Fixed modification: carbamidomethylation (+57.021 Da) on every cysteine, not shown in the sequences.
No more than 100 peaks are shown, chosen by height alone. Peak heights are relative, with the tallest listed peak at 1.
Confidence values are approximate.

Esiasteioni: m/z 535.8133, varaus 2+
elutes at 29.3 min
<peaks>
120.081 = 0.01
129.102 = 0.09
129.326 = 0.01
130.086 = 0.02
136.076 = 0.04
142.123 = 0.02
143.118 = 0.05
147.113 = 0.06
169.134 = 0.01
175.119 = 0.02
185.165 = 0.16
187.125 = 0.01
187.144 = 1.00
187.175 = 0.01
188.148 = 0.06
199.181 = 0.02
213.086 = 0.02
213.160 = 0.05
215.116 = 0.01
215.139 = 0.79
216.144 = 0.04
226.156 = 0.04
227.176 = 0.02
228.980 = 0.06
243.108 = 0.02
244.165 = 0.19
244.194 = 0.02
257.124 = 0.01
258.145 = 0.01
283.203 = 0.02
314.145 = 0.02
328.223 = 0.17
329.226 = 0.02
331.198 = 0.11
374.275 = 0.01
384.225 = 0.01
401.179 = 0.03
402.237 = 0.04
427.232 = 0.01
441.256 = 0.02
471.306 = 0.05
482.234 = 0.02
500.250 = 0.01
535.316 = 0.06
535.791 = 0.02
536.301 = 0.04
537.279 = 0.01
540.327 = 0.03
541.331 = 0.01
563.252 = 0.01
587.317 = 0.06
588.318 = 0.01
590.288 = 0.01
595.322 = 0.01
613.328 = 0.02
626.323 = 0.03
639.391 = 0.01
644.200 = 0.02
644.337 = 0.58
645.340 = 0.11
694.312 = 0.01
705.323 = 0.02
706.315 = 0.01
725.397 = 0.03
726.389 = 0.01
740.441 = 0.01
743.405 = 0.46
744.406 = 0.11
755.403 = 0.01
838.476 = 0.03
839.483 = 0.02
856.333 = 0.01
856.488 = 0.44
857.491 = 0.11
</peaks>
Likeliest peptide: TLLVGGQASPK
Estimated confidence: high
Runners-up: none in contention
Calculated monoisotopic mass: 1069.6132 Da
Matched intensity: 85%
Bonds covered: 8 of 10
Neutral mass: 1069.612 Da
Order taken from the database: T1-L2, G6-Q7
Peaks accounted for:
- y1-H2O+, 129.102
- y1-NH3+, 130.086
- y1+, 147.113
- LV-CO internal, 185.165
- a2+, 187.144
- a2+ iso1, 188.148
- LL-CO internal, 199.181
- LV internal, 213.160
- b2+, 215.139
- b2+ iso1, 216.144
- y2-H2O+, 226.156
- LL internal, 227.176
- GGQ internal, 243.108
- y2+, 244.165
- GQA internal, 257.124
- GGQA internal, 314.145
- b3+, 328.223
- b3+ iso1, 329.226
- y3+, 331.198
- y4-H2O+, 384.225
- y4+, 402.237
- y6+, 587.317
- y6+ iso1, 588.318
- y7-H2O+, 626.323
- y7+, 644.337
- y7+ iso1, 645.340
- y8-H2O+, 725.397
- y8+, 743.405
- y8+ iso1, 744.406
- y9-H2O+, 838.476
- y9-H2O+ iso1, 839.483
- y9+, 856.488
- y9+ iso1, 857.491

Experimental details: Experimental condition: organism: Metallosphaera javensis; material: whole cells; treatment: none (host monoculture). Proteins were cut into peptides with trypsin. Spectra were recorded on Orbitrap Exploris 480 using HCD fragmentation.